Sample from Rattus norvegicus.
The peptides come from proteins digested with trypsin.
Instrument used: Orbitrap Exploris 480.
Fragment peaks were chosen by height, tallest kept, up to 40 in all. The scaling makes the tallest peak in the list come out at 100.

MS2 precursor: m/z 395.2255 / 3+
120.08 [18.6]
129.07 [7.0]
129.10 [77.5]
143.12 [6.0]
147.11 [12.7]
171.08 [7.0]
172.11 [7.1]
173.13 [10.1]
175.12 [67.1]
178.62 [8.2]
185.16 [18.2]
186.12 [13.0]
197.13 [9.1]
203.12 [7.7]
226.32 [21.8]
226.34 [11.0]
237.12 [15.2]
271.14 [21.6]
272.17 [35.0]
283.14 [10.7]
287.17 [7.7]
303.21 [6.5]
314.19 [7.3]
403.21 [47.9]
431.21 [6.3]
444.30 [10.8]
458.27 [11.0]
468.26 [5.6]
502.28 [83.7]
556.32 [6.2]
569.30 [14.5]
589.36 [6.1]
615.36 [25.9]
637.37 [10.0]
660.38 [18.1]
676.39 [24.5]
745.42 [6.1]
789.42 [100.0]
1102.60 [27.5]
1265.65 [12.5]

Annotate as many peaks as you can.
175.12 y1 +R | 272.17 y2 +P | 403.21 y3 +M | 502.28 y4 +V | 615.36 y5 +I | 186.12 b2 +GK | 287.17 b3 +T | 569.30 b6 +PGQ | 283.14 int. PGQ

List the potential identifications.
GKTPGQIVMPR, 0.99

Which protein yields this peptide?
Inosine triphosphate pyrophosphatase (Itpa, D3ZW55), residues 134 to 144.

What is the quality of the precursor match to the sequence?
Compared with the calculated m/z (395.2254), the error amounts to +0.3 ppm.

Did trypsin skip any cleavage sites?
1, located after K2.